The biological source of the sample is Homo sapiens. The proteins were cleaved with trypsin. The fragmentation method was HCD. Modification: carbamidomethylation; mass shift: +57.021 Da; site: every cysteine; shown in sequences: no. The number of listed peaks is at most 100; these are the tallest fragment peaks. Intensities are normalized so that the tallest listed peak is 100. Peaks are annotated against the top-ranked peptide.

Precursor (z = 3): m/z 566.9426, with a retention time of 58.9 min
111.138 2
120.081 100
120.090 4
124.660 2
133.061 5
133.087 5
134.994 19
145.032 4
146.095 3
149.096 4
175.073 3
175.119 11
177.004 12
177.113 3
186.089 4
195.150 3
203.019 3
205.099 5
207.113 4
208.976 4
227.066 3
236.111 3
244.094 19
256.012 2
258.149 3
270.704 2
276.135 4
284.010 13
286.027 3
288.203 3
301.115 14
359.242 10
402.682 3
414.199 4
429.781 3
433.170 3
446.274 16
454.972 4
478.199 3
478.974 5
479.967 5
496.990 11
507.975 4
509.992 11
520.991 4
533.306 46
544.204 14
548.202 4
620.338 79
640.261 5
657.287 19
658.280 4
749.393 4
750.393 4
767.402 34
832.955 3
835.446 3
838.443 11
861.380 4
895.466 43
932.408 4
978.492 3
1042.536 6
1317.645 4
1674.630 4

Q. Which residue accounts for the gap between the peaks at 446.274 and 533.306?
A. The two peaks differ by 87.032; this matches serine (S), residue mass 87.032.

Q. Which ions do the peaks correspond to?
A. imm(F) 120.081, int(SS) 175.073, y1 175.119, int(GQ) 186.089, int(FG) 205.099, b2-NH3 227.066, b2 244.094, y5-H2O++ 258.149, int(FGA) 276.135, y2 288.203, int(QDG) 301.115, y3 359.242, int(DGQI) 414.199, y4 446.274, y5 533.306, b5 544.204, y6 620.338, b6-NH3 640.261, b6 657.287, y7-H2O 749.393, y7 767.402, y8 838.443, b8 861.380, y9 895.466, b9 932.408, y10 1042.536

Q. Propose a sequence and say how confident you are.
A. DQDGQIFGAFSSSAIR
Certainty: 0.99